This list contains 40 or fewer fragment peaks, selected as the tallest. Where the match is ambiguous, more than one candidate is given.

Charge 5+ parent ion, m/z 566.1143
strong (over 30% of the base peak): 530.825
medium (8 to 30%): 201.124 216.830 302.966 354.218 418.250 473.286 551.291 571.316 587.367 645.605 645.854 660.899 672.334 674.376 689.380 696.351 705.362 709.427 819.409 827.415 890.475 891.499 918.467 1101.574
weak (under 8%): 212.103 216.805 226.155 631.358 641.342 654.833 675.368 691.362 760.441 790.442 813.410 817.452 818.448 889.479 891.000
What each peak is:
  226.16 internal-PK
  354.22 y8^3+
  418.25 y6^2+
  473.29 y11^3+
  530.83 y8^2+
  587.37 y9^2+
  654.83 b11^2+
  660.90 y10^2+
  672.33 b6
  696.35 b12-H2O^2+
  705.36 b12^2+
  709.43 y11^2+
  827.42 b14^2+
  890.48 a8
  891.00 y14^2+
  891.50 y14^2+ 13C
  918.47 b8
Proposed peptide: LRAESDFVKFDTPFLPKPLFFRR (99%)
Modifications: none; Calculated monoisotopic mass: 2825.5381 Da; Precursor mass error: -1.1 ppm; Intensity explained: 59%; Observed mass: 2825.535 Da

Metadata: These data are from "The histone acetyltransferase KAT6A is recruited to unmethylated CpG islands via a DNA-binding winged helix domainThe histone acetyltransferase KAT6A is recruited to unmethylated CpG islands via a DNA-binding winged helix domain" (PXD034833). Species sampled: Homo sapiens. Affinity purification–mass spectrometry to identify interaction partners of the histone acetyltransferase KAT6A. FLAG-HA-tagged wild-type KAT6A, a winged helix WH1 KQ-AA DNA-binding mutant and a FLAG-HA-GFP control were stably expressed in HEK293 cells and immunoprecipitated, in biological triplicates. The proteins underwent trypsin digestion. The peptide ions were fragmented by HCD; the mass spectrometer was Q Exactive HF.